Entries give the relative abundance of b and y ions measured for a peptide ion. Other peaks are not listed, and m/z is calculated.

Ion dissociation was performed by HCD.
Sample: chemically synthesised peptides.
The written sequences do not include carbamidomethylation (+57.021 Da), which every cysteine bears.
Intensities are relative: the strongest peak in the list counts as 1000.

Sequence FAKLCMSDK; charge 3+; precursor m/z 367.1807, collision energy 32
147.113|1000 y1
219.113|226 b2
262.140|226 y2
349.172|430 y3
441.215|161 y7(2+)
460.292|43 b4
476.733|54 y8(2+)
480.212|312 y4
620.323|43 b5
640.243|419 y5
753.327|645 y6
881.422|21 y7

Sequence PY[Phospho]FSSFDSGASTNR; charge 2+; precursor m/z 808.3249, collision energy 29
175.119|70 y1
289.162|60 y2
341.090|1000 b2
390.210|60 y3
477.242|200 y4
488.158|440 b3
548.279|60 y5
575.190|310 b4
605.300|180 y6
662.222|120 b5
692.332|600 y7
807.359|470 y8
809.291|60 b6
924.318|260 b7
954.428|400 y9
1011.350|30 b8
1041.460|470 y10
1068.371|20 b9
1128.492|610 y11
1139.408|40 b10
1275.560|860 y12
1518.590|170 y13

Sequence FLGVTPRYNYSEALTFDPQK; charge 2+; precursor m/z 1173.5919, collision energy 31
147.113|40 y1
261.160|30 b2
275.171|40 y2
318.181|60 b3
372.224|1000 y3
487.251|120 y4
634.320|60 y5
735.367|90 y6
749.870|20 b13(2+)
848.451|40 y7
919.488|40 y8
1427.695|60 b12
1498.733|30 b13
1611.817|30 b14
1712.864|20 b15
1974.960|70 b17